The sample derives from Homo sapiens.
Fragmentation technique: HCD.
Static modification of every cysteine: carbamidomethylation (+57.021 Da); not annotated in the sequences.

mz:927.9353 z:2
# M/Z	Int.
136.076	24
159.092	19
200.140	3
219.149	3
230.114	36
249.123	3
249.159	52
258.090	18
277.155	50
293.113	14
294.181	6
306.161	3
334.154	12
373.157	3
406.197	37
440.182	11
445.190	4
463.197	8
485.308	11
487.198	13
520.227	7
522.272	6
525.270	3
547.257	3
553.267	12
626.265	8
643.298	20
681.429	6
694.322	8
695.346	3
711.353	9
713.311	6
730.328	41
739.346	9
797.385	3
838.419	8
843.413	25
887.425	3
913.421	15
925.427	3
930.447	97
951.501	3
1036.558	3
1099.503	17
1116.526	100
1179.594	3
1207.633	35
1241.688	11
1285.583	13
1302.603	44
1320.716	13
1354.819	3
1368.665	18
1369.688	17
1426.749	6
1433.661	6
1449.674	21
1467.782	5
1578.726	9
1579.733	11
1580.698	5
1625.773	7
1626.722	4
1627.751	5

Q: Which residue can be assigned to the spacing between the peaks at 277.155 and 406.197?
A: Gap 129.042: glutamate (E), residue mass 129.043.

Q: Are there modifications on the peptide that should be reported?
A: No.

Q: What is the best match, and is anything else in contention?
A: LYEFWWSLSRPCPN, 99%

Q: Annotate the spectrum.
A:
136.076,imm(Y)
159.092,imm(W)
230.114,y2+
249.159,a2+
258.090,internal PC
277.155,b2+
293.113,internal YE
306.161,internal FW-CO
334.154,internal FW
406.197,b3+
440.182,internal YEF
445.190,internal EFW-H2O
463.197,internal EFW
487.198,y4+
525.270,a4+
553.267,b4+
626.265,y5-NH3+
643.298,y5+
711.353,a5+
713.311,y6-NH3+
730.328,y6+
739.346,b5+
843.413,y7+
913.421,y8-NH3+
925.427,b6+
930.447,y8+
1099.503,y9-NH3+
1116.526,y9+
1285.583,y10-NH3+
1302.603,y10+
1368.665,b10+
1449.674,y11+
1578.726,y12+
1579.733,y12+ iso1
1625.773,b12+

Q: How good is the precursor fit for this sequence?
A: The error is +0.1 ppm relative to the theoretical m/z of 927.9352.

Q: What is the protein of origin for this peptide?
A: Gem-associated protein 5 (GEMIN5, Q8TEQ6), residues 1285 to 1298.

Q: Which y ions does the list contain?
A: y2, y4, y5, y6, y7, y8, y9, y10, y11 and y12.

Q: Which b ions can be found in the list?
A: b2, b3, b4, b5, b6, b10 and b12.